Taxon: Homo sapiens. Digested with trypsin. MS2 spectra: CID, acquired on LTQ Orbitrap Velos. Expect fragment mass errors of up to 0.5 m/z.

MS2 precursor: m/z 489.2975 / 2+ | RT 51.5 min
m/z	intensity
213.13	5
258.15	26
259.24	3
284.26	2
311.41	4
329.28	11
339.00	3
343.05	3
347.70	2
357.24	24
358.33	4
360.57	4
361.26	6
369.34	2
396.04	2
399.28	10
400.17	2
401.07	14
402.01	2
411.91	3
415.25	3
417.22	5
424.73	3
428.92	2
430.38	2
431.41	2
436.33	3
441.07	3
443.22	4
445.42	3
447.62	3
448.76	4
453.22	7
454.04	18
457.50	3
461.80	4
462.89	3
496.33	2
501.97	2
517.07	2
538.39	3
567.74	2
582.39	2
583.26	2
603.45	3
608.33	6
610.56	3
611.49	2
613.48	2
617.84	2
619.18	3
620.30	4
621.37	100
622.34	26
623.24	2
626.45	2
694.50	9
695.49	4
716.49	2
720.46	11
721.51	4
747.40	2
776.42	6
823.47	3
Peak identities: 621.37 is y5, 720.46 is y6 +V, 258.15 is b3 +SGL, 357.24 is b4 +V, 582.39 is b6 +PQ, 823.47 is b8 +QI, 436.33 is b5-H2O, 329.28 is a4, 358.33 is b4 isotope, 622.34 is y5 isotope, 721.51 is y6 isotope
Proposed sequence: SGLVPQQIK(+8) 0.99
Modified residues: a heavy SILAC label on K9 | Chemical formula: C37[13C]6H76N10[15N]2O13 | Error: +0.8 ppm | Matched intensity: 51% | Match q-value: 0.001 | Protein's organism: Homo sapiens | Measured neutral mass: 976.580 Da | Stretches of unproven order: S1-L3, P5-Q6, Q7-I8